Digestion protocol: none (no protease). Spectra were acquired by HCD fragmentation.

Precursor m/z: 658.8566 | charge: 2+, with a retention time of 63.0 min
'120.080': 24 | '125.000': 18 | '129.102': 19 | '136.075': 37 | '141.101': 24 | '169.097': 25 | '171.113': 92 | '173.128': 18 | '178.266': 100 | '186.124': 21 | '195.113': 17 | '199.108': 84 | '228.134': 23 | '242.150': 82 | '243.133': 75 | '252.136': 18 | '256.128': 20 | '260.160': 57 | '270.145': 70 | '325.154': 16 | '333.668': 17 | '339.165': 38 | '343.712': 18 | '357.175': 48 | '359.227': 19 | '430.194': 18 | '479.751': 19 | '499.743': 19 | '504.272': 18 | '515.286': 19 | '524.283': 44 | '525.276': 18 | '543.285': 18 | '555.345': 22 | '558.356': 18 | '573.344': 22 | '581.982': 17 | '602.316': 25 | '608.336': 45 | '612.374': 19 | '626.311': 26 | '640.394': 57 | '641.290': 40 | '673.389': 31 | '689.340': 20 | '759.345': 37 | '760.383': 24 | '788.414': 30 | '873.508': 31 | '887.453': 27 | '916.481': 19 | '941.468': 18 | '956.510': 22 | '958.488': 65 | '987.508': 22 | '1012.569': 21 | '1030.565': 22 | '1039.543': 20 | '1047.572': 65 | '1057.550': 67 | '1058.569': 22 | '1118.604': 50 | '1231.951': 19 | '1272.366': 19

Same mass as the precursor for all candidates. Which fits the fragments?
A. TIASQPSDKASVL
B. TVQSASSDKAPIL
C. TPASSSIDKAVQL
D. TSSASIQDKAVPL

Answer: C (TPASSSIDKAVQL).

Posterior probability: 99%
Labelled peaks: internal-PA-CO (141.101); internal-PA (169.097); a2 (171.113); b2 (199.108); internal-VQ (228.134); a3 (242.150); y2-NH3 (243.133); b3-H2O (252.136); internal-PAS (256.128); y2 (260.160); b3 (270.145); b4-H2O (339.165); b4 (357.175); y3 (359.227); internal-PASSS (430.194); b10 2+ (479.751); y10-H2O 2+ (515.286); y10 2+ (524.283); y5 (558.356); y12 2+ (608.336); b7-H2O (626.311); y6 (673.389); b8 (759.345); y8 (873.508); b9 (887.453); b10-NH3 (941.468); b10 (958.488); b11-H2O (1039.543); y10 (1047.572); b11 (1057.550); y11 (1118.604)